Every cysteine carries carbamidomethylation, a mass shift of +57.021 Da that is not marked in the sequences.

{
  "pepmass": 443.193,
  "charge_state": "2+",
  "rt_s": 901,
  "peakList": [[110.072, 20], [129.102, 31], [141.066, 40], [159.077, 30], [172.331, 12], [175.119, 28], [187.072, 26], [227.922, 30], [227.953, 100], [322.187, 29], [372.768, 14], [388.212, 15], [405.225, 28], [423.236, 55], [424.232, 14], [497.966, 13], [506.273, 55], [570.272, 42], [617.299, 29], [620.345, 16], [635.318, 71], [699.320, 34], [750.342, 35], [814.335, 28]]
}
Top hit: ADEM(+15.99)TFR (99%)
Chemical formula: C36H56N10O14S
Theoretical neutral mass: 884.3698 Da
Matched intensity: 58%
Bond coverage: 6 of 6
Source protein: Ermin (Ermn, G5BQP2)
Location: 104-110
Species: Heterocephalus glaber
Neutral mass: 884.371 Da
Order taken from the database: none
Ions assigned:
175.119 → y1
322.187 → y2
423.236 → y3
570.272 → y4
699.320 → y5
814.335 → y6
187.072 → b2
405.225 → y3-H2O
506.273 → y4-CH4SO
635.318 → y5-CH4SO
750.342 → y6-CH4SO
159.077 → a2

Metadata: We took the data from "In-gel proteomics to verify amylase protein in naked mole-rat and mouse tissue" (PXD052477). The study's record names Mus musculus and Heterocephalus glaber. Sample conditions: extract: in-gel tryptic digest. Digestion: trypsin. Fragmentation: HCD; instrument: Orbitrap Exploris 480.